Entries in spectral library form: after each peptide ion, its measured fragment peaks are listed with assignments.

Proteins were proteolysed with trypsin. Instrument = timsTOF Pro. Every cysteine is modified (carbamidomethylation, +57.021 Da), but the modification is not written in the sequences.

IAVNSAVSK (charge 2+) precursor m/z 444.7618
<pre>
121.647=53
197.096=116
213.126=77
217.120=91 (y2-17)
230.152=37
234.148=266
252.098=38
256.101=117
257.162=71
273.124=206
283.104=71
283.139=89
283.538=26
285.165=194
295.143=66
296.197=71
301.155=30
303.159=82
305.081=53
310.174=60
315.203=66 (y3-18)
326.144=162
326.173=136
326.181=70
328.169=73
333.213=150 (y3)
339.219=61
342.141=78
342.196=100
345.174=93 (int(SAVS))
353.182=67
355.159=86
355.171=107
355.183=60
357.204=59
360.161=56
372.190=274
381.223=90
397.206=102
397.225=209
399.205=68
399.236=63
401.187=81
404.249=270 (y4)
404.273=73
412.189=56
413.219=62
415.232=129
420.237=47
424.212=63
425.214=207
428.252=109
432.134=64
440.252=77
442.195=192
449.250=72
453.253=27
455.258=56
459.227=49
461.258=47
467.228=139
471.261=78
477.208=89
485.273=82 (b5)
487.219=61
491.280=481 (y5)
499.279=75
500.217=51
512.247=42
513.268=81
530.267=68
543.303=87
551.128=78
563.245=81
567.274=60
588.301=173 (y6-17)
599.288=52
605.323=749 (y6)
605.347=49
610.353=71
615.306=70
628.275=62
628.358=73
630.296=56
633.347=65
646.301=50
651.345=61
660.366=116
662.373=55
688.397=59
697.342=68
704.391=654 (y7)
705.414=71
706.412=71
715.378=73
757.494=67
759.427=52
775.428=999 (y8)
785.412=62
832.131=39
</pre>
Confidence: very strong, 99%